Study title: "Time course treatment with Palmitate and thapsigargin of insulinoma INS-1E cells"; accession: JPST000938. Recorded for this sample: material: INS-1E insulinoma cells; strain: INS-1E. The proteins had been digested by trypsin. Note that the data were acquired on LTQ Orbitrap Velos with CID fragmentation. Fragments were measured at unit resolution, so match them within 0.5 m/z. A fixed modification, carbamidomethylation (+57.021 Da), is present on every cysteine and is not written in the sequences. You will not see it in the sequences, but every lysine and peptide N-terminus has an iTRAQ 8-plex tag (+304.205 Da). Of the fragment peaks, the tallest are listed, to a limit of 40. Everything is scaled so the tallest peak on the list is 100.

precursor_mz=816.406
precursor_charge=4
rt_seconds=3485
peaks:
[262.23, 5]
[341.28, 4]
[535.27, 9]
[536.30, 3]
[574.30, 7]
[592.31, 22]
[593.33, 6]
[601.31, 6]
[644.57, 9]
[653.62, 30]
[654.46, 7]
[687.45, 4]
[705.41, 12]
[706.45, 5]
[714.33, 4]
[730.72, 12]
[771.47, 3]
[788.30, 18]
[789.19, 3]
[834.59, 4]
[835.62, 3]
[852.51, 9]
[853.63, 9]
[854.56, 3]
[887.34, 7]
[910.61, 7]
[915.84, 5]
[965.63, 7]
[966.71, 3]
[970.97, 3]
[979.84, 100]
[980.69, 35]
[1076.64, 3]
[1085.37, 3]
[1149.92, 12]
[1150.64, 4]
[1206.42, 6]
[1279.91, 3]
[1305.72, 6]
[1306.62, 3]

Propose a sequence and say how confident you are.
NIFSFYLNRDPTGQPGGELM(ox)LGGTDSR, probability 0.99

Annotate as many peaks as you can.
ion	m/z
y2	262.23
y5	535.27
y6	592.31
y7	705.41
y8	852.51
y9	965.63
y13	1305.72
y13++	653.62
b9++	730.72
b10++	788.30
b13++	915.84
b14++	979.84
b18++	1149.92
b19++	1206.42
b20++	1279.91
y6-H2O	574.30
y7-H2O	687.45
y13-H2O++	644.57
y5 isotope	536.30
y6 isotope	593.33
y7 isotope	706.45
y9 isotope	966.71
y13 isotope	1306.62